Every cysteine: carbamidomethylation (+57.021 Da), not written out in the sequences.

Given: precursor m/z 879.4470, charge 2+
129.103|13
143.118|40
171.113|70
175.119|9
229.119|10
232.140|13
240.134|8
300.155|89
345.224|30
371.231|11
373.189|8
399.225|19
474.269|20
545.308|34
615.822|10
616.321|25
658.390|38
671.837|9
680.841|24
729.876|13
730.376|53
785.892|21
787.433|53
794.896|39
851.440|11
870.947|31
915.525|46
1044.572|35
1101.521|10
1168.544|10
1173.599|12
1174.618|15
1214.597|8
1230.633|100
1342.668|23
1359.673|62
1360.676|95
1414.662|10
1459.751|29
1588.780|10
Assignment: GLEVEGEEKELAELGR
Probability: 0.99
From protein: Translocation protein sec72 (SMACR_05140, A0A8S8ZMP0)
Neutral mass: 1756.879 Da
Ions assigned: 143.118 (a2) | 171.113 (b2) | 175.119 (y1) | 229.119 (internal EV) | 232.140 (y2) | 300.155 (b3) | 345.224 (y3) | 371.231 (a4) | 399.225 (b4) | 474.269 (y4) | 545.308 (y5) | 615.822 (y11^2) | 658.390 (y6) | 671.837 (y12-17^2) | 729.876 (y13^2) | 785.892 (y14-17^2) | 787.433 (y7) | 870.947 (precursor-17^2) | 915.525 (y8) | 1044.572 (y9) | 1173.599 (y10) | 1230.633 (y11) | 1359.673 (y12) | 1360.676 (y12 M+1)

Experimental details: The sample under study is from Sordaria macrospora. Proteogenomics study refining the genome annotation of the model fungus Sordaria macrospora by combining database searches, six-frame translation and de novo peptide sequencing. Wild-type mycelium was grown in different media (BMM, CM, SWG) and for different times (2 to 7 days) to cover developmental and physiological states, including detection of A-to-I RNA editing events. Enzymatic digestion was performed using trypsin.